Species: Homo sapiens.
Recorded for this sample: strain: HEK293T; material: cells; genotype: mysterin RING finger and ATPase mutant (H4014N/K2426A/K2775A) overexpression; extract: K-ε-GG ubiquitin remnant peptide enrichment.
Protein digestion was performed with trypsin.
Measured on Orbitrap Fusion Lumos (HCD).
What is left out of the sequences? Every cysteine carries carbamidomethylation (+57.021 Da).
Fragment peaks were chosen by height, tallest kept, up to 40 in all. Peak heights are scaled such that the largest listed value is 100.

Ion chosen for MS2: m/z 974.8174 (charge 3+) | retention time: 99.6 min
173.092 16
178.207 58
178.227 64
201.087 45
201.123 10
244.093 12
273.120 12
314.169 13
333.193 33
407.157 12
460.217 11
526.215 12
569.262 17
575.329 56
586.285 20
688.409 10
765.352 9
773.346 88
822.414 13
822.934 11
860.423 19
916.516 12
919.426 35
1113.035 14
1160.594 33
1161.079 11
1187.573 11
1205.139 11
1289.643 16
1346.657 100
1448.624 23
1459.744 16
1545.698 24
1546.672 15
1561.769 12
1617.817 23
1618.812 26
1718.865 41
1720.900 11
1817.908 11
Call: AEISNAIDQYVTGTIGEDEDLIK(gg)WK
Confidence: 0.99
PTMs: a diglycine remnant of ubiquitin on K23 | Cleavages seen: 14 of 24 | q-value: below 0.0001 | Precursor neutral mass: 2921.430 Da
Marked peaks: 173.092 a2+; 201.087 b2+; 201.123 internal IS; 244.093 internal DQ; 273.120 internal SNA; 314.169 b3+; 333.193 y2+; 407.157 internal DQY; 569.262 b6-NH3+; 575.329 y3+; 586.285 b6+; 688.409 y4+; 916.516 y6+; 1160.594 y8+; 1187.573 b11-NH3+; 1289.643 y9+; 1346.657 y10+; 1459.744 y11+; 1617.817 y13+; 1618.812 y13+ 13C; 1718.865 y14+; 1817.908 y15+